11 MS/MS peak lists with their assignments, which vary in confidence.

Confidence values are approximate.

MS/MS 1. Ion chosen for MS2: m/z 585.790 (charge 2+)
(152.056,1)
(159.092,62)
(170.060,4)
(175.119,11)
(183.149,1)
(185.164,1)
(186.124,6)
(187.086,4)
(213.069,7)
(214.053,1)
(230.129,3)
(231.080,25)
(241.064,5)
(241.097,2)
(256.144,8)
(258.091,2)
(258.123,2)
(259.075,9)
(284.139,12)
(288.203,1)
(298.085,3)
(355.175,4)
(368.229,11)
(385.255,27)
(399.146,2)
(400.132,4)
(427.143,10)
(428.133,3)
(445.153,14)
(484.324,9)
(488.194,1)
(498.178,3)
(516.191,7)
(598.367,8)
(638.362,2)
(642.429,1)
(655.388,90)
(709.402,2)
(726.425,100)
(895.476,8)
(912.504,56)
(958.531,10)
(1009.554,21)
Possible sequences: no confident match

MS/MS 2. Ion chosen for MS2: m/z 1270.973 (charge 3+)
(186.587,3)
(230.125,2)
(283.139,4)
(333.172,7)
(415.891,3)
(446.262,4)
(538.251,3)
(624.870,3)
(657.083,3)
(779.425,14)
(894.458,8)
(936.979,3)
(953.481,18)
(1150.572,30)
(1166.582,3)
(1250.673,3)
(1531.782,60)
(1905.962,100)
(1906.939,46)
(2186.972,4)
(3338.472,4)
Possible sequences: not identified

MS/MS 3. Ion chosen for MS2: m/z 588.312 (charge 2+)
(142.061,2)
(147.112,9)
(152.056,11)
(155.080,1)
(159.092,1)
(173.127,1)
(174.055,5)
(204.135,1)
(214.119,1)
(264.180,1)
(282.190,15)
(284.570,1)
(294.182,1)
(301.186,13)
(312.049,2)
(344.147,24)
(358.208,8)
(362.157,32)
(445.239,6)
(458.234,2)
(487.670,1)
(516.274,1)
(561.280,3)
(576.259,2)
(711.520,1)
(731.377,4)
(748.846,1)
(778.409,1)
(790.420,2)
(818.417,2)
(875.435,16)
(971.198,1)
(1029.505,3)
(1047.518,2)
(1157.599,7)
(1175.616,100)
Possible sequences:
1) (+27.99)-RYVNVASGPGK | 0.75
2) none of these | 0.25
Identified fragments:
(142.061,2) <unknown>
(147.112,9) <y1>
(152.056,11) <unknown>
(155.080,1) <unknown>
(159.092,1) <unknown>
(173.127,1) <unknown>
(174.055,5) <unknown>
(204.135,1) <y2>
(214.119,1) <y5-H2O++>
(264.180,1) <unknown>
(282.190,15) <unknown>
(284.570,1) <unknown>
(294.182,1) <unknown>
(301.186,13) <y3>
(312.049,2) <unknown>
(344.147,24) <unknown>
(358.208,8) <y4>
(362.157,32) <unknown>
(445.239,6) <y5>
(458.234,2) <unknown>
(487.670,1) <unknown>
(516.274,1) <y6>
(561.280,3) <b4>
(576.259,2) <unknown>
(711.520,1) <unknown>
(731.377,4) <b6>
(748.846,1) <unknown>
(778.409,1) <unknown>
(790.420,2) <a7>
(818.417,2) <b7>
(875.435,16) <b8>
(971.198,1) <unknown>
(1029.505,3) <b10>
(1047.518,2) <unknown>
(1157.599,7) <unknown>
(1175.616,100) <precursor>

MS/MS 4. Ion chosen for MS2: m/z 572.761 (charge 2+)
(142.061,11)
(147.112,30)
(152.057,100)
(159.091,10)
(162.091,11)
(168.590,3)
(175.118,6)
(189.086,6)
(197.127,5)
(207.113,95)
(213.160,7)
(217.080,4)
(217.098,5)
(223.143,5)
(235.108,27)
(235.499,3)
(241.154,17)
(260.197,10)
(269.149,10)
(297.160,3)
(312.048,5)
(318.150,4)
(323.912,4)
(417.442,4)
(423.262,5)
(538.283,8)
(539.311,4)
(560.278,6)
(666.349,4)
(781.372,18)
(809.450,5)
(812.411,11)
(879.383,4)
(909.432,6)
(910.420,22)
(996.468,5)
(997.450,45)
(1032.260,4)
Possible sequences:
1) FSEN(+0.98)QDYLK | 0.95
2) FSENQ(+0.98)DYLK | 0.05
Modifications: deamidation on N4; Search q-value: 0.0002; Protein: AMPK1_CBM domain-containing protein (CELE_F46H5.7, H2L049)
Identified fragments (top candidate):
(142.061,11) <unknown>
(147.112,30) <y1>
(152.057,100) <unknown>
(159.091,10) <unknown>
(162.091,11) <unknown>
(168.590,3) <unknown>
(175.118,6) <unknown>
(189.086,6) <internal-SE-CO>
(197.127,5) <unknown>
(207.113,95) <a2>
(213.160,7) <unknown>
(217.080,4) <internal-SE>
(217.098,5) <b2-H2O>
(223.143,5) <unknown>
(235.108,27) <b2>
(235.499,3) <unknown>
(241.154,17) <unknown>
(260.197,10) <y2>
(269.149,10) <unknown>
(297.160,3) <unknown>
(312.048,5) <unknown>
(318.150,4) <unknown>
(323.912,4) <unknown>
(417.442,4) <unknown>
(423.262,5) <y3>
(538.283,8) <y4>
(539.311,4) <unknown>
(560.278,6) <unknown>
(666.349,4) <y5>
(781.372,18) <y6>
(809.450,5) <unknown>
(812.411,11) <unknown>
(879.383,4) <unknown>
(909.432,6) <unknown>
(910.420,22) <y7>
(996.468,5) <unknown>
(997.450,45) <y8>
(1032.260,4) <unknown>

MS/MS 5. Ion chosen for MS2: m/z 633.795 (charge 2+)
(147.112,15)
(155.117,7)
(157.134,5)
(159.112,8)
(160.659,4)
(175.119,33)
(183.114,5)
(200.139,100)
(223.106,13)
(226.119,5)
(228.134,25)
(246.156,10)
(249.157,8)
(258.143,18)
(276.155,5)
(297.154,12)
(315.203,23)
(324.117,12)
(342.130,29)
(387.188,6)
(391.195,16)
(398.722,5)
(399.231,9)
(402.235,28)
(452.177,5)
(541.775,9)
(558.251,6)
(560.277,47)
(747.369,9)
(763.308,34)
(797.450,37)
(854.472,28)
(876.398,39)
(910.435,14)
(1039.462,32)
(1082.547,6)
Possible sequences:
1) NLYINEN(+0.98)EEK | 0.75
2) NLYIN(+0.98)ENEEK | 0.25
Protein: Cytosolic carboxypeptidase 1 (ccpp-1, O76373)
Identified fragments (top candidate):
(147.112,15) <y1>
(155.117,7) <unknown>
(157.134,5) <unknown>
(159.112,8) <unknown>
(160.659,4) <unknown>
(175.119,33) <unknown>
(183.114,5) <unknown>
(200.139,100) <a2>
(223.106,13) <unknown>
(226.119,5) <unknown>
(228.134,25) <b2>
(246.156,10) <unknown>
(249.157,8) <unknown>
(258.143,18) <y2-H2O>
(276.155,5) <y2>
(297.154,12) <unknown>
(315.203,23) <unknown>
(324.117,12) <unknown>
(342.130,29) <unknown>
(387.188,6) <y3-H2O>
(391.195,16) <b3>
(398.722,5) <unknown>
(399.231,9) <unknown>
(402.235,28) <unknown>
(452.177,5) <unknown>
(541.775,9) <unknown>
(558.251,6) <unknown>
(560.277,47) <unknown>
(747.369,9) <b6>
(763.308,34) <y6>
(797.450,37) <unknown>
(854.472,28) <unknown>
(876.398,39) <y7>
(910.435,14) <unknown>
(1039.462,32) <y8>
(1082.547,6) <unknown>

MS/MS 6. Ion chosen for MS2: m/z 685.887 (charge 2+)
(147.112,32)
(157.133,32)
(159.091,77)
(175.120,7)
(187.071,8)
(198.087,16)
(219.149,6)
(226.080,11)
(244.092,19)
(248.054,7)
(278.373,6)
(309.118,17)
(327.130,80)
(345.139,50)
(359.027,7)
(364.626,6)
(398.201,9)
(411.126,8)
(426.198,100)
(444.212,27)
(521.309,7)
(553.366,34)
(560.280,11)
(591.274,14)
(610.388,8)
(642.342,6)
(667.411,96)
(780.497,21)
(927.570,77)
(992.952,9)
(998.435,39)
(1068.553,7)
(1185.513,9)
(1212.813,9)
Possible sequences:
1) (+27.99)-GTGTVFLGGPPLVK | 0.90
Modifications: formylation on the N-terminus; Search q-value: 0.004; Protein: Probable methylcrotonoyl-CoA carboxylase beta chain, mitochondrial (mccc-2, P34385)
Identified fragments:
(147.112,32) <y1>
(157.133,32) <unknown>
(159.091,77) <unknown>
(175.120,7) <unknown>
(187.071,8) <b2>
(198.087,16) <unknown>
(219.149,6) <unknown>
(226.080,11) <b3-H2O>
(244.092,19) <b3>
(248.054,7) <unknown>
(278.373,6) <unknown>
(309.118,17) <unknown>
(327.130,80) <b4-H2O>
(345.139,50) <b4>
(359.027,7) <unknown>
(364.626,6) <unknown>
(398.201,9) <unknown>
(411.126,8) <unknown>
(426.198,100) <b5-H2O>
(444.212,27) <b5>
(521.309,7) <unknown>
(553.366,34) <y5>
(560.280,11) <unknown>
(591.274,14) <b6>
(610.388,8) <y6>
(642.342,6) <unknown>
(667.411,96) <y7>
(780.497,21) <y8>
(927.570,77) <y9>
(992.952,9) <unknown>
(998.435,39) <unknown>
(1068.553,7) <unknown>
(1185.513,9) <unknown>
(1212.813,9) <unknown>

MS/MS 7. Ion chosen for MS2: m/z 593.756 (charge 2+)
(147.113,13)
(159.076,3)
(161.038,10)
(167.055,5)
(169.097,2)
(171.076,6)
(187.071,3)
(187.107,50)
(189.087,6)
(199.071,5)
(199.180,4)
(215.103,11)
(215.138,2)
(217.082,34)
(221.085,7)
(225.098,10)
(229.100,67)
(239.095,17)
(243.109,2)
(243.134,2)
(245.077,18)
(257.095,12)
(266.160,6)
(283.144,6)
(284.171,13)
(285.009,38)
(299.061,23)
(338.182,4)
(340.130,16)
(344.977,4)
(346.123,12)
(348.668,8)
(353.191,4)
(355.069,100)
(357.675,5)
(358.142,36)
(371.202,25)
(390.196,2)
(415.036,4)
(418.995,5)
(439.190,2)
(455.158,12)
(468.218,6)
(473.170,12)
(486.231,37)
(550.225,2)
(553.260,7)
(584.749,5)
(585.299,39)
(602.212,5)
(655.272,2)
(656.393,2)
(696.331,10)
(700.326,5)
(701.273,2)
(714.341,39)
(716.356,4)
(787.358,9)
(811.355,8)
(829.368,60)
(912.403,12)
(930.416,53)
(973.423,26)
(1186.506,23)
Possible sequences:
1) C(+39.99)ITDEVDSHK | 0.75
2) none of these | 0.25
Identified fragments:
(147.113,13) <y1>
(159.076,3) <unknown>
(161.038,10) <unknown>
(167.055,5) <unknown>
(169.097,2) <unknown>
(171.076,6) <unknown>
(187.071,3) <unknown>
(187.107,50) <internal-VD-CO>
(189.087,6) <internal-TD-CO>
(199.071,5) <internal-TD-H2O>
(199.180,4) <unknown>
(215.103,11) <internal-VD>
(215.138,2) <internal-IT>
(217.082,34) <internal-TD>
(221.085,7) <unknown>
(225.098,10) <internal-SH>
(229.100,67) <a2>
(239.095,17) <unknown>
(243.109,2) <unknown>
(243.134,2) <unknown>
(245.077,18) <internal-DE>
(257.095,12) <b2>
(266.160,6) <y2-H2O>
(283.144,6) <unknown>
(284.171,13) <y2>
(285.009,38) <unknown>
(299.061,23) <unknown>
(338.182,4) <unknown>
(340.130,16) <b3-H2O>
(344.977,4) <unknown>
(346.123,12) <internal-TDE>
(348.668,8) <y6-H2O++>
(353.191,4) <y3-H2O>
(355.069,100) <unknown>
(357.675,5) <y6++>
(358.142,36) <b3>
(371.202,25) <y3>
(390.196,2) <unknown>
(415.036,4) <unknown>
(418.995,5) <unknown>
(439.190,2) <internal-VDSH>
(455.158,12) <b4-H2O>
(468.218,6) <y4-H2O>
(473.170,12) <b4>
(486.231,37) <y4>
(550.225,2) <unknown>
(553.260,7) <unknown>
(584.749,5) <precursor-H2O++>
(585.299,39) <y5>
(602.212,5) <b5>
(655.272,2) <unknown>
(656.393,2) <unknown>
(696.331,10) <y6-H2O>
(700.326,5) <unknown>
(701.273,2) <unknown>
(714.341,39) <y6>
(716.356,4) <unknown>
(787.358,9) <unknown>
(811.355,8) <y7-H2O>
(829.368,60) <y7>
(912.403,12) <y8-H2O>
(930.416,53) <y8>
(973.423,26) <unknown>
(1186.506,23) <precursor>

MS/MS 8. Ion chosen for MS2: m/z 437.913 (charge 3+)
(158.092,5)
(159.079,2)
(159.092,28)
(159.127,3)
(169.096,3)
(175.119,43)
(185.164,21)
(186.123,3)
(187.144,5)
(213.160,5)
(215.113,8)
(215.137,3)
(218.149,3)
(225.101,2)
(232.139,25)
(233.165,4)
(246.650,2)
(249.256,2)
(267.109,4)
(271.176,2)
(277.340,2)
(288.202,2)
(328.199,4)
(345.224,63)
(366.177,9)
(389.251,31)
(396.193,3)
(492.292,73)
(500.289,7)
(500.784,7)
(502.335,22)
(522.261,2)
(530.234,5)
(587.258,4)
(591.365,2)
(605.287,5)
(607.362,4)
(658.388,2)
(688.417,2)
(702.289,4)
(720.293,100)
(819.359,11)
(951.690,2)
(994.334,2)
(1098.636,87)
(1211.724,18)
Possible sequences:
1) HEVVGTWLTLR with an M+1 precursor | 0.99
Modifications: none; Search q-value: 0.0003; Protein: GST_C_6 domain-containing protein (C25H3.7, Q8MQC1)
Identified fragments:
(158.092,5) <y1-NH3>
(159.079,2) <unknown>
(159.092,28) <imm W>
(159.127,3) <unknown>
(169.096,3) <unknown>
(175.119,43) <y1>
(185.164,21) <unknown>
(186.123,3) <y3-H2O++>
(187.144,5) <unknown>
(213.160,5) <unknown>
(215.113,8) <unknown>
(215.137,3) <unknown>
(218.149,3) <unknown>
(225.101,2) <unknown>
(232.139,25) <unknown>
(233.165,4) <unknown>
(246.650,2) <unknown>
(249.256,2) <unknown>
(267.109,4) <b2>
(271.176,2) <y2-NH3>
(277.340,2) <unknown>
(288.202,2) <y2>
(328.199,4) <unknown>
(345.224,63) <unknown>
(366.177,9) <b3>
(389.251,31) <y3>
(396.193,3) <b7-H2O++>
(492.292,73) <unknown>
(500.289,7) <unknown>
(500.784,7) <unknown>
(502.335,22) <y4>
(522.261,2) <b5>
(530.234,5) <unknown>
(587.258,4) <unknown>
(591.365,2) <unknown>
(605.287,5) <unknown>
(607.362,4) <unknown>
(658.388,2) <unknown>
(688.417,2) <y5>
(702.289,4) <unknown>
(720.293,100) <unknown>
(819.359,11) <unknown>
(951.690,2) <unknown>
(994.334,2) <unknown>
(1098.636,87) <unknown>
(1211.724,18) <unknown>

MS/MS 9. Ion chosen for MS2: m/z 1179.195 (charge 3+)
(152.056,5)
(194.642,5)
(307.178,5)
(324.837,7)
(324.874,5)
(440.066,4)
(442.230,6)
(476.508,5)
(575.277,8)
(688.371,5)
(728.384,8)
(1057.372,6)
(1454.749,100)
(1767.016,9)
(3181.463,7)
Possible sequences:
1) DFSQAPINEMC(+57.02)ADDDEQLPLDAQLELDDVAR with an M+2 precursor | 0.60
2) none of these | 0.40
Identified fragments:
(152.056,5) <unknown>
(194.642,5) <unknown>
(307.178,5) <unknown>
(324.837,7) <unknown>
(324.874,5) <unknown>
(440.066,4) <unknown>
(442.230,6) <internal-AQLE>
(476.508,5) <unknown>
(575.277,8) <y5>
(688.371,5) <y6>
(728.384,8) <unknown>
(1057.372,6) <unknown>
(1454.749,100) <y13>
(1767.016,9) <unknown>
(3181.463,7) <unknown>

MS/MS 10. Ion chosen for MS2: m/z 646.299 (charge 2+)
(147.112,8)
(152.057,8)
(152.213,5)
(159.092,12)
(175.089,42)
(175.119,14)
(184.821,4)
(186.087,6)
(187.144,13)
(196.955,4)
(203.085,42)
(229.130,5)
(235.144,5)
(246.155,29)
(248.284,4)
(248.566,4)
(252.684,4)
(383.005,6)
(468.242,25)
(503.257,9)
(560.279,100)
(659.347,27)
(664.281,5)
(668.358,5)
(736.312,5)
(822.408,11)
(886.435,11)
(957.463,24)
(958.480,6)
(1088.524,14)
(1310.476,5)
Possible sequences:
1) AMMASMTVYGTK with an M+1 precursor | 0.99
Modifications: none; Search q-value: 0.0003; Protein: TOG domain-containing protein (gcn-1, B3CJ34)
Identified fragments:
(147.112,8) <y1>
(152.057,8) <unknown>
(152.213,5) <unknown>
(159.092,12) <unknown>
(175.089,42) <a2>
(175.119,14) <unknown>
(184.821,4) <unknown>
(186.087,6) <unknown>
(187.144,13) <unknown>
(196.955,4) <unknown>
(203.085,42) <b2>
(229.130,5) <unknown>
(235.144,5) <unknown>
(246.155,29) <unknown>
(248.284,4) <unknown>
(248.566,4) <unknown>
(252.684,4) <unknown>
(383.005,6) <unknown>
(468.242,25) <y4>
(503.257,9) <unknown>
(560.279,100) <unknown>
(659.347,27) <unknown>
(664.281,5) <unknown>
(668.358,5) <y6>
(736.312,5) <unknown>
(822.408,11) <unknown>
(886.435,11) <y8>
(957.463,24) <y9>
(958.480,6) <unknown>
(1088.524,14) <y10>
(1310.476,5) <unknown>

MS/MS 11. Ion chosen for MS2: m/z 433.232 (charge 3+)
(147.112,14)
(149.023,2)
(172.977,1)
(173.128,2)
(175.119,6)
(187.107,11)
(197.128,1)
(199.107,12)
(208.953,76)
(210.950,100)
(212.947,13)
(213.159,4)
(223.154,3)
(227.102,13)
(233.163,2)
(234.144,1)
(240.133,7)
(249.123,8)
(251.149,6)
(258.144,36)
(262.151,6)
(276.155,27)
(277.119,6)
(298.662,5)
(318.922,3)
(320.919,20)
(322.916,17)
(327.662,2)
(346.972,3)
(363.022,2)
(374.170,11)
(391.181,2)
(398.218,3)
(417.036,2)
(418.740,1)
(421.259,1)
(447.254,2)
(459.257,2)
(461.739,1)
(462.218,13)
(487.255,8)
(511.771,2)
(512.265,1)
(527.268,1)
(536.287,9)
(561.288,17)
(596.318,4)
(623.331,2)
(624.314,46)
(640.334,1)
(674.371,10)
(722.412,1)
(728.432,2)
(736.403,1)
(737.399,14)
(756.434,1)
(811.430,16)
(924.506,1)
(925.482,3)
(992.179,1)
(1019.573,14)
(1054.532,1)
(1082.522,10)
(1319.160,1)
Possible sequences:
1) PEFIHLVADEK | 0.99
Modifications: none; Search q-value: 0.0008; Protein: Acetyl-CoA carboxylase (pod-2, H2L0M0)
Identified fragments:
(147.112,14) <y1>
(149.023,2) <unknown>
(172.977,1) <unknown>
(173.128,2) <unknown>
(175.119,6) <unknown>
(187.107,11) <unknown>
(197.128,1) <unknown>
(199.107,12) <a2>
(208.953,76) <unknown>
(210.950,100) <unknown>
(212.947,13) <unknown>
(213.159,4) <internal-LV>
(223.154,3) <internal-IH-CO>
(227.102,13) <b2>
(233.163,2) <unknown>
(234.144,1) <unknown>
(240.133,7) <unknown>
(249.123,8) <internal-EF-CO>
(251.149,6) <internal-IH>
(258.144,36) <y2-H2O>
(262.151,6) <unknown>
(276.155,27) <y2>
(277.119,6) <internal-EF>
(298.662,5) <unknown>
(318.922,3) <unknown>
(320.919,20) <unknown>
(322.916,17) <unknown>
(327.662,2) <unknown>
(346.972,3) <unknown>
(363.022,2) <unknown>
(374.170,11) <b3>
(391.181,2) <y3>
(398.218,3) <internal-FIH>
(417.036,2) <unknown>
(418.740,1) <b7++>
(421.259,1) <internal-HLVA>
(447.254,2) <unknown>
(459.257,2) <a4>
(461.739,1) <unknown>
(462.218,13) <y4>
(487.255,8) <b4>
(511.771,2) <b9++>
(512.265,1) <unknown>
(527.268,1) <unknown>
(536.287,9) <unknown>
(561.288,17) <y5>
(596.318,4) <a5>
(623.331,2) <unknown>
(624.314,46) <b5>
(640.334,1) <unknown>
(674.371,10) <y6>
(722.412,1) <unknown>
(728.432,2) <unknown>
(736.403,1) <unknown>
(737.399,14) <b6>
(756.434,1) <unknown>
(811.430,16) <y7>
(924.506,1) <y8>
(925.482,3) <unknown>
(992.179,1) <unknown>
(1019.573,14) <unknown>
(1054.532,1) <unknown>
(1082.522,10) <unknown>
(1319.160,1) <unknown>

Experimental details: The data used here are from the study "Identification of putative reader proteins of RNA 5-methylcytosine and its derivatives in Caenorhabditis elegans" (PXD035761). The sample was taken from Caenorhabditis elegans. RNA pulldown study to find proteins that read 5-methylcytosine (m5C) and its oxidised derivatives (hm5C, hm5Cm, f5C) in C. elegans. Biotinylated RNA baits carrying modified cytosines in single-strand, double-strand and loop contexts were incubated with whole-worm lysates from gravid adults, with beads-only and unmodified-C baits as controls, in biological triplicate. enzyme=trypsin. Spectra from Q Exactive. Where isotope peaks gave a fragment's charge, it was converted to its singly charged m/z.